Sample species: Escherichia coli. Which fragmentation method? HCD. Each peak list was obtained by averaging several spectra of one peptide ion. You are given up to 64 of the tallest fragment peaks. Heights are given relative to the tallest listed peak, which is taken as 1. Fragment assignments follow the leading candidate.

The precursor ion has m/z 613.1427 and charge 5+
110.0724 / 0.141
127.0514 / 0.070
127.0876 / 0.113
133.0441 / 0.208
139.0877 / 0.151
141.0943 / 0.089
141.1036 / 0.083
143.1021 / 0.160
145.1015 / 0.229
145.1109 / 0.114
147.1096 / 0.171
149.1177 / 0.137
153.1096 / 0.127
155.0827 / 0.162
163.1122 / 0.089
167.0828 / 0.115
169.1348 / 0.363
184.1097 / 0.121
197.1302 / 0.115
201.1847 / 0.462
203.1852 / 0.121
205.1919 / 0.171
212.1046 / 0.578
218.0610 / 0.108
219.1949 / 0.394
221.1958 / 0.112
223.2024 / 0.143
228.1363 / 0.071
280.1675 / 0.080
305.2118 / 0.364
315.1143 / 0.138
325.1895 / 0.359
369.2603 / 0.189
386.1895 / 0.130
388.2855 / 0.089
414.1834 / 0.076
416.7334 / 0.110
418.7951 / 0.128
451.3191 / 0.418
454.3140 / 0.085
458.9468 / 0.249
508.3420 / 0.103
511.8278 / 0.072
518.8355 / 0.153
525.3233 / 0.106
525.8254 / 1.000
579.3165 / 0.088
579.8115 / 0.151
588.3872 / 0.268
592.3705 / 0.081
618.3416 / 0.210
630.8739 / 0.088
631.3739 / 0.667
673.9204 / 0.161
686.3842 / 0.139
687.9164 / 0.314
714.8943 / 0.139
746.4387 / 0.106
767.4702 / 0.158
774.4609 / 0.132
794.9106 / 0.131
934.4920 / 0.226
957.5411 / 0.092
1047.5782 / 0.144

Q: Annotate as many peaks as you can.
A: Imm-H at 110.0724, Imm-C(cam) at 133.0441, cleaved tag at 305.2118, internal C(cam)GP at 315.1143, internal PNL at 325.1895, internal VC(cam)GP at 414.1834, y1 at 451.3191, b4 2+ at 525.8254, y6-NH3 2+ at 579.8115, y2 at 588.3872, b3 at 618.3416, b6 2+ at 631.3739, y8 2+ at 686.3842, b7 2+ at 687.9164, y9 2+ at 714.8943, internal TDK(itraq8)P at 746.4387, y3 at 774.4609, y10 2+ at 794.9106, y4 at 934.4920, y5 at 1047.5782

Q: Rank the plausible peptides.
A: (itraq8)-PTDK(itraq8)PNLVC(cam)GPVQIC(cam)WHK(itraq8)
Match probability: 0.99
Other possibilities: none

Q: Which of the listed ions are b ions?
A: b3, b4, b6 and b7.

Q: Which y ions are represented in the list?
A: y1, y2, y3, y4, y5, y8, y9 and y10.

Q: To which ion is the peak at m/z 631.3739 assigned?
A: m/z 631.3739 is b6 2+: the first 6 residues (PTDKPN), charge 2+.